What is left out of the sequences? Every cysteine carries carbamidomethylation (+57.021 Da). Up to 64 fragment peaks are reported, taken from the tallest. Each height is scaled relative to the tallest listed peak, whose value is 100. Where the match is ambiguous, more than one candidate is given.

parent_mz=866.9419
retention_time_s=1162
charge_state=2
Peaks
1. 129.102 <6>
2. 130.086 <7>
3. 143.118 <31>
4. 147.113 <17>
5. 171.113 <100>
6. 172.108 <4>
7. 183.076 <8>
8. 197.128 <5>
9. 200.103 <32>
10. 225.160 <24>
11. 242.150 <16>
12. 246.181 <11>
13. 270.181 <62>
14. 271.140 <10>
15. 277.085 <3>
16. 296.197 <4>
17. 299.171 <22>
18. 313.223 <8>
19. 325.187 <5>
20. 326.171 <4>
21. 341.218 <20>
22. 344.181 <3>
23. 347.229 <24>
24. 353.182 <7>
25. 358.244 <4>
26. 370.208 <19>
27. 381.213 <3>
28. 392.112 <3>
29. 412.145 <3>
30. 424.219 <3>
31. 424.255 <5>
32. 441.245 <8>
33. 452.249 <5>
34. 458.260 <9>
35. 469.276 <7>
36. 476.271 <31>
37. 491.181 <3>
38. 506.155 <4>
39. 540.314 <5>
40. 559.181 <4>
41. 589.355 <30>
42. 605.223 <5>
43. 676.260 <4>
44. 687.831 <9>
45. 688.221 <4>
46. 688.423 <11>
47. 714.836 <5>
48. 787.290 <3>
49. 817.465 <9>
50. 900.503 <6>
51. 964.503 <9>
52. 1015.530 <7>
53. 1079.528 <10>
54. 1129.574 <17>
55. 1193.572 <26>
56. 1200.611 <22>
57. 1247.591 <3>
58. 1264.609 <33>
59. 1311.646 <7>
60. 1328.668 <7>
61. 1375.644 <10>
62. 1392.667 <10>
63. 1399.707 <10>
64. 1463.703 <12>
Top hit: VAVAQANDM[Oxidation]EVIETVK - 0.99
Modifications: oxidation on M9 | Elemental formula: C73H125N19O27S | Bonds covered: 14 of 15 | Protein's organism: Coprothermobacter proteolyticus | Observed mass: 1731.869 Da | Order not fixed by the main ion series: V1-A2
Peak identities: 129.102 y1-H2O, 130.086 y1-NH3, 143.118 a2, 147.113 y1, 171.113 b2, 172.108 int. AQ-CO, 200.103 int. AQ, 242.150 int. AVA, 246.181 y2, 270.181 b3, 271.140 int. AQA, 277.085 int. M[Oxidation]E, 299.171 int. VAQ, 313.223 a4, 326.171 int. IET-H2O, 341.218 b4, 344.181 int. IET, 347.229 y3, 370.208 int. AVAQ, 392.112 int. DM[Oxidation]E, 452.249 b5-NH3, 458.260 y4-H2O, 469.276 b5, 476.271 y4, 491.181 int. DM[Oxidation]EV, 506.155 int. NDM[Oxidation]E, 540.314 b6, 589.355 y5, 687.831 y12-H2O++, 688.423 y6, 817.465 y7, 900.503 y8-CH4SO, 964.503 y8, 1015.530 y9-CH4SO, 1079.528 y9, 1129.574 y10-CH4SO, 1193.572 y10, 1200.611 y11-CH4SO, 1247.591 y11-NH3, 1264.609 y11, 1328.668 y12-CH4SO, 1375.644 y12-NH3, 1392.667 y12, 1399.707 y13-CH4SO, 1463.703 y13

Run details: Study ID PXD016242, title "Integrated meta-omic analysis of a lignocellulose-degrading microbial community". Digest: trypsin. How were the spectra acquired? On Q Exactive, using HCD.